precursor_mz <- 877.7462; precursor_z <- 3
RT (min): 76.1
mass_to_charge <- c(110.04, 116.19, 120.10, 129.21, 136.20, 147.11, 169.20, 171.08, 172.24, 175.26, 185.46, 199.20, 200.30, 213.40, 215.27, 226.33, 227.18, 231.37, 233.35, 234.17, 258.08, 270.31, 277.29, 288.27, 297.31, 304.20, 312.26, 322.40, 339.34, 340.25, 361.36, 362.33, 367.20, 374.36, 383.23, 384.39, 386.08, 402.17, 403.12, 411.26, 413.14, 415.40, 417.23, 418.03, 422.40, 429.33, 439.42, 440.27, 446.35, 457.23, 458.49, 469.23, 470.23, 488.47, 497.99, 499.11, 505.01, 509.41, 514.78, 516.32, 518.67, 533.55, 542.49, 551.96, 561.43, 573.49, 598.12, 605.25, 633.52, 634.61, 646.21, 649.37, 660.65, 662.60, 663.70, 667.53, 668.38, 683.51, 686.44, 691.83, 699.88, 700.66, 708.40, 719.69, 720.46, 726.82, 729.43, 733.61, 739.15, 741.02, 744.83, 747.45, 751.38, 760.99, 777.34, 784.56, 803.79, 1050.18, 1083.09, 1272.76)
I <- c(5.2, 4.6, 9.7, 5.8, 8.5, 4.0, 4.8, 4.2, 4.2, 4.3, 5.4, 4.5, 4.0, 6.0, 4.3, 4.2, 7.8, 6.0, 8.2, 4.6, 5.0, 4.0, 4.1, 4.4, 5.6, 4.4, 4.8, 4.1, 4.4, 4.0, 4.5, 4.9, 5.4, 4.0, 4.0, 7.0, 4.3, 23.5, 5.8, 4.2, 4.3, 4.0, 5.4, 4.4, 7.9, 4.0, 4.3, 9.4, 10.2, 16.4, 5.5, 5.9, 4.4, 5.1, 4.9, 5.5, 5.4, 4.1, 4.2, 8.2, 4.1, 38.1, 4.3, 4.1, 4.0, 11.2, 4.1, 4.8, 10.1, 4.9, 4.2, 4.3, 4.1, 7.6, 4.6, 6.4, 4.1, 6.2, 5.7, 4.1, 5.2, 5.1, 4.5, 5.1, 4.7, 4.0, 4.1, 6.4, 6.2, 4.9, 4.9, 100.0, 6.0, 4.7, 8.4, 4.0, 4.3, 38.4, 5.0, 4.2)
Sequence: DDGNMPDVPSHPQDPLGPSLDWLK selected as M+1
Chance of being right: 0.70
Also possible: DDGNMPDVPSHPQ[Deamidated]DPLGPSLDWLK [0.15]
Measured neutral mass: 2630.217 Da (M+1 peak)
Annotated peaks, assuming the first: 446.35 -> y3 | 561.43 -> y4 | 288.27 -> b3 | 402.17 -> b4 | 533.55 -> b5 | 516.32 -> b5-NH3 | 403.12 -> b4 13C

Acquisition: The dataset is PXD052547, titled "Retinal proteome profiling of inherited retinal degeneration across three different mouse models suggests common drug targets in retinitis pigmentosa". Sample source (organism): Mus musculus. The sample: material: retina; genotype: RhoP23H/WT heterozygous; health: retinitis pigmentosa model (autosomal dominant). Proteins were proteolysed with trypsin. Fragmentation: HCD; instrument: Orbitrap Fusion Lumos. The fragment scans are low resolution (about ±0.5 m/z).